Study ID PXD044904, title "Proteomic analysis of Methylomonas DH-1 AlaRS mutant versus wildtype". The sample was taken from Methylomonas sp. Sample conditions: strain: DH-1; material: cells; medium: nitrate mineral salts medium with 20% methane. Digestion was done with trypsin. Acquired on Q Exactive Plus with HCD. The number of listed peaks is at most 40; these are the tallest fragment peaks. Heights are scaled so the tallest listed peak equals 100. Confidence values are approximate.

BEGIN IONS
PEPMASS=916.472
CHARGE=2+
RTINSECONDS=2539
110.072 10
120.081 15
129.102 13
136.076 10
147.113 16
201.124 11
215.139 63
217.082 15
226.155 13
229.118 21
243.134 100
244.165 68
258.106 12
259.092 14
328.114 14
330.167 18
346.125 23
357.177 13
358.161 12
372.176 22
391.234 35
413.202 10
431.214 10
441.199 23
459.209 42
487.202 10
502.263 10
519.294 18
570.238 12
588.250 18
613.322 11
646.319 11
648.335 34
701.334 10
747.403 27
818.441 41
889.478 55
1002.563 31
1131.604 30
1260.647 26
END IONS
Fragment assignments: 147.113 (y1 +K), 244.165 (y2 +P), 391.234 (y3 +F), 519.294 (y4 +Q), 648.335 (y5 +E), 747.403 (y6 +V), 818.441 (y7 +A), 889.478 (y8 +A), 1002.563 (y9 +L), 1131.604 (y10 +E), 1260.647 (y11 +E), 243.134 (b2 +IE), 459.209 (b4 +TD), 701.334 (b6 +LE), 129.102 (y1-18), 226.155 (y2-18), 502.263 (y4-17), 441.199 (b4-18), 215.139 (a2), 431.214 (a4), 201.124 (DL-28 internal), 217.082 (TD internal), 229.118 (DL internal), 258.106 (EQ internal), 259.092 (EE internal), 328.114 (ETD-18 internal), 330.167 (TDL internal), 346.125 (ETD internal), 357.177 (VEQ internal), 358.161 (DLE internal), 372.176 (LEE internal), 487.202 (DLEE internal), 120.081 (immonium F)
Best match: IETDLEELAAVEQFPK - 0.99
PTMs: none; Molecular formula: C82H130N18O29; Explained intensity: 91%; Bonds covered: 13 of 15; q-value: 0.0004; Protein match: Translation initiation factor IF-3 (infC, A0AA91I4W0); Location: 130-145; Residues whose order the peaks leave open: I1-E2, T3-D4